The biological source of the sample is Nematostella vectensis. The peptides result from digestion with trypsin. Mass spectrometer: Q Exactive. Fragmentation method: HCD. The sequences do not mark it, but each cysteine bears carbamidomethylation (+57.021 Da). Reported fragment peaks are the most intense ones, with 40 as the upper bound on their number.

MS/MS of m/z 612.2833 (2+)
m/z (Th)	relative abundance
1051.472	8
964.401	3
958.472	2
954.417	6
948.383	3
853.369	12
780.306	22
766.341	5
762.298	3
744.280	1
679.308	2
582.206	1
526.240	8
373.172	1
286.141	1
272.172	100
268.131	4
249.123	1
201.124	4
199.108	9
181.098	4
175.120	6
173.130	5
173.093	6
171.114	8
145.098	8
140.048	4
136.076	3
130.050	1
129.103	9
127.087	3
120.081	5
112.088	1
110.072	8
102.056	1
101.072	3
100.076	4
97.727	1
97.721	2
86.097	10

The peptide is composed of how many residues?
Peptide length = 11 residues.

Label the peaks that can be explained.
175.12 y1 +R | 272.17 y2 +P | 679.31 y5 +YED | 766.34 y6 +S | 853.37 y7 +S | 954.42 y8 +T | 1051.47 y9 +P | 526.24 y9++ | 173.09 b2 +AT | 145.10 a2 | 171.11 TP-CO internal | 181.10 TP-H2O internal | 199.11 TP internal | 268.13 PTS-H2O internal | 286.14 PTS internal | 373.17 PTSS internal | 102.06 immonium E | 112.09 immonium R-NH3 | 136.08 immonium Y

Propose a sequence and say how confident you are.
ATPTSSYEDPR
Estimated confidence: near certain